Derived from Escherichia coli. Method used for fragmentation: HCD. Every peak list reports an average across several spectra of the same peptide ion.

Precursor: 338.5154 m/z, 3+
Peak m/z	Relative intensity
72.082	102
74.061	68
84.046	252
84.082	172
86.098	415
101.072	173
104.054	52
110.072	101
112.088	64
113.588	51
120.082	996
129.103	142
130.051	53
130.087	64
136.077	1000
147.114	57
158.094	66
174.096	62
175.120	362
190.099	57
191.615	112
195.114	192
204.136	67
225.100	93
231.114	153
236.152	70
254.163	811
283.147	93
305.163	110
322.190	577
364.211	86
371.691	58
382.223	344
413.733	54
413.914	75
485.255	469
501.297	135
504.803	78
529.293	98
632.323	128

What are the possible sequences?
RPQFYFR (0.99)

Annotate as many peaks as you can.
y1 +R at 175.120; y2 +F at 322.190; y3 +Y at 485.255; y4 +F at 632.323; b2 +RP at 254.163; b3 +Q at 382.223; b3^2+ at 191.615; b4 +F at 529.293; y1-NH3 at 158.094; y2-NH3 at 305.163; b2-H2O at 236.152; b3-H2O at 364.211; a4 at 501.297; Q-NH3 immonium at 84.046; Q immonium at 101.072; R-NH3 immonium at 112.088; F immonium at 120.082; Y immonium at 136.077

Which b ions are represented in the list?
b2, b3 and b4.

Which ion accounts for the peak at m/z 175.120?
The peak at m/z 175.120 belongs to y1, i.e. the last residue (R), charge 1+.

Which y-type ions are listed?
y1, y2, y3 and y4.